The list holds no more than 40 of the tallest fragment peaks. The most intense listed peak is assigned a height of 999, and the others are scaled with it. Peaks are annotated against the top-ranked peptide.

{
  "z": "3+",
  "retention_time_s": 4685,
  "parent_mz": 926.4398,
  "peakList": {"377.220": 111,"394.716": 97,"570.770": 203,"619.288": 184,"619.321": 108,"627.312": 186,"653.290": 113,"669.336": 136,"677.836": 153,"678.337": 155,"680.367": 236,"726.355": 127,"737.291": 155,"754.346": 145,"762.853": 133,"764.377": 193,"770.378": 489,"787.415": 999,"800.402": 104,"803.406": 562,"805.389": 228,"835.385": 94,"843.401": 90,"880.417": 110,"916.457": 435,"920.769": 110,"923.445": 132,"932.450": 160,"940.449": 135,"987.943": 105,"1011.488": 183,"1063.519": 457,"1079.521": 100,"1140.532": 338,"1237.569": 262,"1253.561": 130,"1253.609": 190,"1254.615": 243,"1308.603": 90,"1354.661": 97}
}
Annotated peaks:
377.220 y3
570.770 b10-H2O(2+)
619.288 y10(2+)
619.321 y5
627.312 b11-H2O(2+)
677.836 b12-H2O(2+)
678.337 b12-H2O(2+) M+1
770.378 y7-NH3
787.415 y7
916.457 y8
920.769 parent-NH3(3+)
940.449 b8-H2O
1011.488 b9-H2O
1063.519 y9
1140.532 b10-H2O
1237.569 y10
1253.609 b11-H2O
1254.615 b11-NH3
1308.603 y11
1354.661 b12-H2O
Top hit: AYH[+15.9949]EQLTVAEITN[-17.0265]AC[+71.0371]FEPANQMVK
Confidence in the match: 40%
Other candidates: n/a

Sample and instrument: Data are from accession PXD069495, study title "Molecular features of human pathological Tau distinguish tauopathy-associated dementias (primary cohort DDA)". The sample material stems from Homo sapiens. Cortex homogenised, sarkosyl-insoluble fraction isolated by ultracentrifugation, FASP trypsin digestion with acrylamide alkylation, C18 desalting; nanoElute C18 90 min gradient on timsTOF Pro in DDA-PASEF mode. Experimental condition: material: cerebral cortex; clinical group: chronic traumatic encephalopathy; extract: sarkosyl-insoluble fraction. Protease used: trypsin. The spectra were recorded on timsTOF Pro.